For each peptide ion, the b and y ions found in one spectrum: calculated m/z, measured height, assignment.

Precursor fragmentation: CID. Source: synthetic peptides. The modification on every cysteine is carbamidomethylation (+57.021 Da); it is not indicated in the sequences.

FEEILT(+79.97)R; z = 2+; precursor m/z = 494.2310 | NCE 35
175.119	400 = y1
277.118	10000 = b2
356.133	1100 = y2
406.161	3999 = b3
420.697	100 = y6(2+)
469.217	3201 = y3
519.245	2000 = b4
582.301	3201 = y4
632.329	700 = b5
711.344	5200 = y5
840.386	500 = y6

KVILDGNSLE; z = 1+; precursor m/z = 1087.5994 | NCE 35
341.255	200 = b3
454.339	500 = b4
519.241	100 = y5
569.366	4199 = b5
626.387	400 = b6
634.268	300 = y6
740.430	1100 = b7
747.352	1100 = y7
827.462	3000 = b8
860.436	900 = y8
940.546	10000 = b9
959.504	300 = y9

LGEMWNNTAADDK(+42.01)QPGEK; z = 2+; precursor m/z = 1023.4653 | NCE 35
300.155	100 = b3
333.177	300 = y3
430.230	10000 = y4
431.196	900 = b4
558.288	600 = y5
617.275	900 = b5
715.331	200 = y13(2+)
728.394	2200 = y6
731.318	1200 = b6
808.371	800 = y14(2+)
808.854	200 = b14(2+)
843.421	3301 = y7
845.361	800 = b7
857.380	200 = b15(2+)
873.891	400 = y15(2+)
938.413	500 = y16(2+)
946.409	500 = b8
950.413	300 = b17(2+)
958.448	5400 = y8
966.923	200 = y17(2+)
1029.485	1801 = y9
1088.483	1300 = b10
1100.522	4800 = y10
1201.570	3899 = y11
1203.510	2100 = b11
1315.612	3301 = y12
1318.537	1700 = b12
1429.655	4299 = y13
1488.642	800 = b13
1615.735	900 = y14
1616.701	6602 = b14
1713.754	300 = b15
1770.775	100 = b16
1899.818	600 = b17

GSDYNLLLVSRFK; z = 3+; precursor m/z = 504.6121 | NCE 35
318.695	100 = y5(2+)
375.237	300 = y6(2+)
431.779	200 = y7(2+)
488.321	300 = y8(2+)
537.194	300 = b5
545.343	600 = y9(2+)
626.874	1500 = y10(2+)
636.383	300 = y5
684.388	10000 = y11(2+)
749.467	300 = y6

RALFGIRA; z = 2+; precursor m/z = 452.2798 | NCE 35
228.146	700 = b2
244.653	300 = b4(2+)
246.156	500 = y2
273.163	200 = b5(2+)
282.169	600 = y5(2+)
329.705	300 = b6(2+)
338.711	500 = y6(2+)
341.230	1600 = b3
359.240	400 = y3
374.229	700 = y7(2+)
407.756	10000 = b7(2+)
416.262	1500 = y4
488.298	2900 = b4
545.319	6602 = b5
563.330	3401 = y5
658.404	8701 = b6
676.414	6099 = y6
747.451	6299 = y7

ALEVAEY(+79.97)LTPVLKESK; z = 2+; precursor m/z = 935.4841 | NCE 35
314.171	200 = b3
363.187	300 = y3
413.239	600 = b4
484.277	200 = b5
491.282	800 = y4
507.813	200 = y9(2+)
604.366	1200 = y5
613.319	300 = b6
629.328	200 = y10(2+)
693.849	300 = y11(2+)
703.435	800 = y6
729.368	2400 = y12(2+)
754.394	900 = b13(2+)
778.902	2100 = y13(2+)
800.488	10000 = y7
818.915	600 = b14(2+)
843.424	600 = y14(2+)
856.349	1400 = b7
862.431	2800 = b15(2+)
901.535	5200 = y8
969.433	1400 = b8
1014.619	1899 = y9
1070.481	2900 = b9
1257.649	1500 = y10
1266.602	600 = b11
1379.686	700 = b12
1386.692	1000 = y11
1457.729	2600 = y12
1556.797	400 = y13
1636.823	700 = b14
1723.855	400 = b15

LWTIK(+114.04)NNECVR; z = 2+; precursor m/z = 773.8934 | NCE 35
274.187	300 = y2
300.171	1700 = b2
339.155	100 = y5(2+)
401.218	1801 = b3
434.218	2200 = y3
435.745	300 = b6(2+)
514.302	500 = b4
517.246	2700 = y7(2+)
557.288	200 = b8(2+)
563.261	1400 = y4
573.788	2100 = y8(2+)
624.312	10000 = y9(2+)
637.303	200 = b9(2+)
677.304	1899 = y5
686.838	200 = b10(2+)
717.351	6299 = y10(2+)
756.440	9102 = b5
791.346	6699 = y6
870.483	800 = b6
984.526	400 = b7
1033.484	6899 = y7
1113.569	800 = b8
1146.568	2000 = y8
1247.616	3101 = y9
1273.599	300 = b9
1372.668	1400 = b10

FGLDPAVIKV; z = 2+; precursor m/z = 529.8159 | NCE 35
205.097	1600 = b2
246.181	4800 = y2
313.715	500 = y6(2+)
318.181	1300 = b3
359.265	2700 = y3
427.771	600 = y8(2+)
433.208	7900 = b4
458.334	1000 = y4
471.276	1700 = b9(2+)
601.298	500 = b6
626.424	10000 = y6
700.366	3301 = b7
741.451	4099 = y7
813.451	8398 = b8
854.535	2100 = y8
911.556	1100 = y9
941.545	400 = b9

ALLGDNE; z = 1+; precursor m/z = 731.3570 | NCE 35
262.103	300 = y2
298.213	700 = b3
355.234	400 = b4
377.130	200 = y3
434.152	2700 = y4
470.261	3501 = b5
547.236	10000 = y5
584.304	3601 = b6
660.320	600 = y6

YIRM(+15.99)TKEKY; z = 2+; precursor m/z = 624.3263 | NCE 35
277.155	100 = b2
310.176	800 = y2
405.221	200 = b6(2+)
433.256	300 = b3
439.219	300 = y3
469.742	800 = b7(2+)
486.253	200 = y7(2+)
533.789	10000 = b8(2+)
542.795	1300 = y8(2+)
567.314	100 = y4
580.291	100 = b4
809.434	1300 = b6
938.476	1400 = b7
971.498	200 = y7

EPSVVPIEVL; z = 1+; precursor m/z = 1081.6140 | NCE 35
512.271	900 = b5
570.350	10000 = y5
669.418	800 = y6
722.408	800 = b7
851.451	1899 = b8
855.519	300 = y8
950.519	4700 = b9

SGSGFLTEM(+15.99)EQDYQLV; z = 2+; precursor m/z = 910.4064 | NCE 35
436.183	1250 = b5
549.267	3749 = b6
650.314	3749 = b7
765.378	2500 = y6
779.357	3749 = b8
894.420	1250 = y7
1041.456	6247 = y8
1055.435	2500 = b10
1170.498	2500 = y9
1183.494	5000 = b11
1271.546	5000 = y10
1298.521	5000 = b12
1384.630	1250 = y11
1461.584	6247 = b13
1589.642	10000 = b14